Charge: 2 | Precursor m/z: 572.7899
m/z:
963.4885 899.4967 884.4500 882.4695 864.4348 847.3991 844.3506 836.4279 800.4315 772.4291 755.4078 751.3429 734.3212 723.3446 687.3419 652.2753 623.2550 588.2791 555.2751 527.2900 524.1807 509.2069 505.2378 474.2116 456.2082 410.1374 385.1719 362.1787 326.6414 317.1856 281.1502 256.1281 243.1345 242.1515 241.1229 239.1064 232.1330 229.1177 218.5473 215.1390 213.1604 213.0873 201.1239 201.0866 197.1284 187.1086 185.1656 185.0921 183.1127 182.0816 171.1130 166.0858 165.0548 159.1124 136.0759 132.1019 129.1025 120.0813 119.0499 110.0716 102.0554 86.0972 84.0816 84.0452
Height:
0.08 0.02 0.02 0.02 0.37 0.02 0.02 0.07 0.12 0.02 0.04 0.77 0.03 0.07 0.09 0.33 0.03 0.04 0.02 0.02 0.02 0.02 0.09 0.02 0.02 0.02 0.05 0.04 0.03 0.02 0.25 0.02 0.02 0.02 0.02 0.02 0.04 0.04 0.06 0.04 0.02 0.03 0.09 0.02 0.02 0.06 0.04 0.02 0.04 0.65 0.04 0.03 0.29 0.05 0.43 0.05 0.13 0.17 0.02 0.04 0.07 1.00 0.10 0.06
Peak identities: 84.0816 immonium K-17; 86.0972 immonium L/I; 120.0813 immonium F; 136.0759 immonium Y; 182.0816 y1; 185.1656 int(VI-28); 213.1604 int(VI); 281.1502 y2; 326.6414 b5^2; 410.1374 int(FDM(ox)); 505.2378 b4; 509.2069 int(FDM(ox)V); 524.1807 int(NFDM(ox)); 588.2791 b5-64; 652.2753 b5; 687.3419 b6-64; 723.3446 a6; 734.3212 b6-17; 751.3429 b6; 800.4315 b7-64; 836.4279 a7; 847.3991 b7-17; 864.4348 b7; 899.4967 b8-64; 963.4885 b8
Top hit: KNFDM(ox)VIVY
Chance of being right: 98%
Lower-ranked matches: none in contention
Molecular formula: C53H81N11O15S; Calculated mass: 1143.5634 Da; Backbone bonds with an ion: 5 of 8; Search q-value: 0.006; Taxon: Homo sapiens; Measured neutral mass: 1143.565 Da; Stretches of unproven order: K1-D4

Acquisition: This one is from Homo sapiens. Conditions of this sample: extract: MHC class I immunoprecipitated peptides. Keep in mind that nobody digested this sample with a protease before measuring it. Instrument: orbitrap.